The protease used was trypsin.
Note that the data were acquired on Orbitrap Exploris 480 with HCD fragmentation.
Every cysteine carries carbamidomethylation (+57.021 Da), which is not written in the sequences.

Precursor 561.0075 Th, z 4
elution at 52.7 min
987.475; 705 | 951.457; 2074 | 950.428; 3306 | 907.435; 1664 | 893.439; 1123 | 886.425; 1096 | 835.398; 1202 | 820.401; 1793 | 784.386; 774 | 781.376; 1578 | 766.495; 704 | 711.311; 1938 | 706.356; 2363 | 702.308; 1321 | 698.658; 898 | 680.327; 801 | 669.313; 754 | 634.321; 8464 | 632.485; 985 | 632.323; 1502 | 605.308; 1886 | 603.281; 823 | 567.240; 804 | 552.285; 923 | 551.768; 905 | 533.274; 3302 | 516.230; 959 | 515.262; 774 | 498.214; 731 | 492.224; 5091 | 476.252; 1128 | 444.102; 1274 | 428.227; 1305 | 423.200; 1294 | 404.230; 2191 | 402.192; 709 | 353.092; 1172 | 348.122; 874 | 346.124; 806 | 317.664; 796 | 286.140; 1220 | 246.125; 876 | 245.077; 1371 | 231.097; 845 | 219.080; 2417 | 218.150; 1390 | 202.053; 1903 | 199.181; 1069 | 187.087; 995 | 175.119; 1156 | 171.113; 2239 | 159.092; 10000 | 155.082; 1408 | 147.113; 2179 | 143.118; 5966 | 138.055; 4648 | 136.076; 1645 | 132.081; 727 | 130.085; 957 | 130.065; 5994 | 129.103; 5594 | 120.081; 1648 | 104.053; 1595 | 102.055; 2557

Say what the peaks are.
102.055 [Imm-E] | 104.053 [Imm-M] | 129.103 [y1-H2O] | 130.085 [y1-NH3] | 147.113 [y1] | 155.082 [b2-CH4SO] | 159.092 [Imm-W] | 218.150 [y2] | 219.080 [b2] | 317.664 [y5++] | 348.122 [b3] | 402.192 [y6-NH3++] | 404.230 [y3] | 515.262 [y4-H2O] | 533.274 [y4] | 603.281 [b12++] | 634.321 [y5] | 702.308 [b14-H2O++] | 711.311 [b14++] | 820.401 [y6] | 907.435 [y7]

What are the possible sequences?
1) AM[Oxidation]ETGKDGKEAAESWTEWAK: 99%

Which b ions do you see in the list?
b2, b3, b12 and b14.

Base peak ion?
The ion Imm-W gives the peak at m/z 159.092; it corresponds to the immonium ion of tryptophan.

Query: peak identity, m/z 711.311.
The annotation at m/z 711.311 is b14++, which stands for the first 14 residues (AMETGKDGKEAAES), charge 2+.